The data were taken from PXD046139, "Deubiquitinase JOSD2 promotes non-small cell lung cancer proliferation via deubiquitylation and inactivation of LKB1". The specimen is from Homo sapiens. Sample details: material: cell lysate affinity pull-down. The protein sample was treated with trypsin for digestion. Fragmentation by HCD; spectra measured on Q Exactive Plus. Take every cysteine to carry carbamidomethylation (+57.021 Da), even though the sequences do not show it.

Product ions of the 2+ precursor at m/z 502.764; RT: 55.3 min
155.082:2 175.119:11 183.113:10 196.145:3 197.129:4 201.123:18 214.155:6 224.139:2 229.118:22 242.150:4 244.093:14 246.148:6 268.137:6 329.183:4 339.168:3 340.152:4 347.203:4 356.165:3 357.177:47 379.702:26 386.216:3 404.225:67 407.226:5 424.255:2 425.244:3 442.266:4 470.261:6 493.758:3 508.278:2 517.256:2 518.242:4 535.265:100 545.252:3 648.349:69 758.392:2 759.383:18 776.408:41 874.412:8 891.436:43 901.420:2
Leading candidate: LDQLMGTAR
P(correct): 0.99
Runners-up: -
PTMs: none; Chemical formula: C41H73N13O14S; Calculated monoisotopic mass: 1003.5121 Da; Explained intensity: 89%; Backbone bonds with an ion: 7 of 8; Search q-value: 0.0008; Protein's organism: Homo sapiens; Precursor neutral mass: 1003.513 Da; Specificity: one end was not made by the enzyme; Order not fixed by the main ion series: T7-A8
Annotation:
ion	m/z
y1	175.119
a2	201.123
int(QL-CO)	214.155
b2	229.118
int(QL)	242.150
int(DQ)	244.093
y5(2+)	268.137
a3	329.183
b3-H2O	339.168
b3-NH3	340.152
y3	347.203
b3	357.177
y7-H2O(2+)	379.702
y4-H2O	386.216
y4	404.225
a4	442.266
b4	470.261
p-H2O(2+)	493.758
y5-H2O	517.256
y5-NH3	518.242
y5	535.265
y6	648.349
y7-H2O	758.392
y7	776.408
y8-NH3	874.412
y8	891.436